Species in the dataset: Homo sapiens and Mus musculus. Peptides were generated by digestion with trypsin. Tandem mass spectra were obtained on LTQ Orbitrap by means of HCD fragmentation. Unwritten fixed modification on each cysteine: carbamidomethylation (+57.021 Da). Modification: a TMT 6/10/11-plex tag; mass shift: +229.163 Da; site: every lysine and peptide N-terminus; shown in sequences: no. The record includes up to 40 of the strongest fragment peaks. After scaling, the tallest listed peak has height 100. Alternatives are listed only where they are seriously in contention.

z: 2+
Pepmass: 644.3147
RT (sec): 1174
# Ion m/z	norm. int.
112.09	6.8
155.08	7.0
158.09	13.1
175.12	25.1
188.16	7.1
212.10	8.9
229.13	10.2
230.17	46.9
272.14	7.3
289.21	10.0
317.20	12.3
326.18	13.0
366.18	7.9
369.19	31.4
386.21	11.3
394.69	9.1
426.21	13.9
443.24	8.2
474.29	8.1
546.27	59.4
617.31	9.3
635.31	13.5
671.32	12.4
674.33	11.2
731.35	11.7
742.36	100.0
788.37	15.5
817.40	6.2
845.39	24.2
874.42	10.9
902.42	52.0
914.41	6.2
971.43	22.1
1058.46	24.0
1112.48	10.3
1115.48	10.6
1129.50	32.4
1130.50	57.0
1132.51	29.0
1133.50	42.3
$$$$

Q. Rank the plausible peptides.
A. SGGDAGGGGGPGGR
Estimated probability: 0.99

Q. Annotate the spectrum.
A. imm R-NH3 (112.09), internal GP (155.08), y1-NH3 (158.09), y1 (175.12), internal GGP (212.10), tag ion (230.17), y3-NH3 (272.14), a1 (289.21), b1 (317.20), y4-NH3 (369.19), y4 (386.21), y5-NH3 (426.21), y5 (443.24), b4 (546.27), b5 (617.31), precursor-H2O(2+) (635.31), y9 (671.32), b6 (674.33), b7 (731.35), y10 (742.36), b8 (788.37), a9 (817.40), b9 (845.39), a10 (874.42), b10 (902.42), y12 (914.41), y13 (971.43)

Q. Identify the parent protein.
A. Isoform 2 of NEDD8-conjugating enzyme Ubc12 (UBE2M, P61081-2, Homo sapiens), residues 15 to 28.